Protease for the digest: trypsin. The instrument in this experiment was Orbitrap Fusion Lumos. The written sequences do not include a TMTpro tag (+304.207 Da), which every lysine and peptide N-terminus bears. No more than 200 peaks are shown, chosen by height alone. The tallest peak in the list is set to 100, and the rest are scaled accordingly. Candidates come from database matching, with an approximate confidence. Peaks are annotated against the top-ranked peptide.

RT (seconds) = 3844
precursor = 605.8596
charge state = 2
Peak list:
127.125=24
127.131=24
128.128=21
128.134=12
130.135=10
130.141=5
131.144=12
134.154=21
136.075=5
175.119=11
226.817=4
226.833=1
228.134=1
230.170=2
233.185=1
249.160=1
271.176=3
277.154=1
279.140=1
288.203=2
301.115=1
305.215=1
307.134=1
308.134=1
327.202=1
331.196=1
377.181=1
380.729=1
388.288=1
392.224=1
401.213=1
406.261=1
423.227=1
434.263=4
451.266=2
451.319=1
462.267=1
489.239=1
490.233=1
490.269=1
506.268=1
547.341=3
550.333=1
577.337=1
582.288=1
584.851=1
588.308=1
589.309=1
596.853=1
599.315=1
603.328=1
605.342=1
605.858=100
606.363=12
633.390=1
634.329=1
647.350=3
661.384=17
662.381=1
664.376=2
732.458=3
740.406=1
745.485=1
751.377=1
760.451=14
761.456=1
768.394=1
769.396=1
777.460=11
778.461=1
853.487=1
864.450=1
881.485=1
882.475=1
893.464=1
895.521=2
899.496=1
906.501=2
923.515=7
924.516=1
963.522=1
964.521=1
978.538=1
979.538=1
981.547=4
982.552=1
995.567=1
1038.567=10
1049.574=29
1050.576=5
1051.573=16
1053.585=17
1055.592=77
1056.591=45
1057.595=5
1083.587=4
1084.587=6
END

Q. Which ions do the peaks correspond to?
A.
mz,ion
605.858,parent²⁺
127.131,tag reporter
127.125,tag reporter
134.154,tag reporter
128.128,tag reporter
661.384,b3
760.451,b4
131.144,tag reporter
128.134,tag reporter
606.363,parent²⁺ isotope
175.119,y1
777.460,y6
130.135,tag reporter
923.515,b5
136.075,imm(Y)
130.141,tag reporter
271.176,y2-NH3
547.341,b2
732.458,a4
647.350,y5-NH3
451.266,y3
664.376,y5
288.203,y2
895.521,a5
550.333,y4
406.261,a1
761.456,b4 isotope
778.461,y6 isotope
596.853,parent-H2O²⁺
305.215,tag ion
327.202,internal LNV
662.381,b3 isotope
633.390,a3
924.516,b5 isotope
377.181,internal NVY
490.269,internal LNVY

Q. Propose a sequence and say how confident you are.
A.
1. ELNVYLR	0.99

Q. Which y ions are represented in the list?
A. y1, y2, y3, y4, y5 and y6.

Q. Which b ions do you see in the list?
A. b2, b3, b4 and b5.